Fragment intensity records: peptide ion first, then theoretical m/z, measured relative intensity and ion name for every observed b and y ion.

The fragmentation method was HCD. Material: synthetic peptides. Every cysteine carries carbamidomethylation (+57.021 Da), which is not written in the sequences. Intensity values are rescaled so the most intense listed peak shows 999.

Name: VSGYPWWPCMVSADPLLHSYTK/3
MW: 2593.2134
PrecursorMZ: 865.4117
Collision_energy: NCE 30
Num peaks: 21
147.1128 98 y1+
187.1077 633 b2+
244.1292 464 b3+
248.1605 84 y2+
407.1925 310 b4+
479.7715 436 y8++
498.2558 295 y4+
635.3148 450 y5+
690.3246 84 b6+
748.3988 225 y6+
811.3893 113 y14++
859.9156 886 y15++
876.4039 281 b7+
952.9553 619 y16++
958.5356 999 y8+
1073.5626 113 y9+
1094.5214 647 y18++
1144.5997 239 y10+
1231.6317 591 y11+
1330.7002 225 y12+
1718.8241 310 y15+

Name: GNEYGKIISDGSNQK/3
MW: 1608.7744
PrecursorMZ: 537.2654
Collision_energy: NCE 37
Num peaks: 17
147.1128 100 y1+
172.0717 470 b2+
275.1714 110 y2+
301.1143 200 b3+
389.2143 180 y3+
476.2463 110 y4+
521.1990 40 b5+
533.2678 609 y5+
545.2986 90 y10++
573.8093 40 y11++
648.2947 300 y6+
649.2940 90 b6+
655.3409 30 y12++
735.3268 999 y7+
762.3781 270 b7+
848.4108 490 y8+
961.4949 300 y9+

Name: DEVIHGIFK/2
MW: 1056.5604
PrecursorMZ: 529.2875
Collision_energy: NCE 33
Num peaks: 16
147.1128 360 y1+
245.0768 999 b2+
294.1812 210 y2+
301.1765 90 y5++
344.1452 310 b3+
357.7185 60 y6++
407.2527 220 y7++
457.2293 20 b4+
464.2867 380 y4+
471.7740 50 y8++
594.2882 60 b5+
601.3456 659 y5+
651.3097 180 b6+
714.4297 549 y6+
764.3937 130 b7+
813.4981 300 y7+

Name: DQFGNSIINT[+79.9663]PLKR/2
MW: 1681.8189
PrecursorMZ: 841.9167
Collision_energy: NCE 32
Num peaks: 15
175.1190 460 y1+
244.0928 859 b2+
303.2139 150 y2+
391.1612 130 b3+
448.1827 70 b4+
513.3508 999 y4+
562.2256 80 b5+
649.2576 90 b6+
720.3740 110 y12++
784.4033 350 y13++
808.4077 250 y6+
921.4918 340 y7+
1034.5758 120 y8+
1121.6078 220 y9+
1292.6722 110 y11+

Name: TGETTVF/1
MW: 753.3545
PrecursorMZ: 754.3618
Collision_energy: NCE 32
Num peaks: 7
159.0764 340 b2+
166.0863 50 y1+
265.1547 240 y2+
288.1190 999 b3+
389.1667 420 b4+
490.2144 230 b5+
589.2828 80 b6+

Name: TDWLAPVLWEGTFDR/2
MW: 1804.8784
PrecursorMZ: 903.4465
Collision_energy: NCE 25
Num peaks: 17
175.1190 10 y1+
403.1612 220 b3+
516.2453 140 b4+
587.2824 250 b5+
595.2834 50 y5+
610.3090 80 y10++
645.8275 50 y11++
724.3260 50 y6+
783.4036 20 b7+
795.4092 40 y13++
896.4876 20 b8+
910.4053 110 y7+
1023.4894 60 y8+
1122.5579 20 y9+
1219.6106 999 y10+
1290.6477 270 y11+
1403.7318 60 y12+

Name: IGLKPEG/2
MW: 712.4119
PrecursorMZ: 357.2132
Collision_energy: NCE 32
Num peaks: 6
171.1128 60 b2+
205.0819 40 y2+
302.1347 999 y3+
430.2296 170 y4+
543.3137 20 y5+
600.3351 170 y6+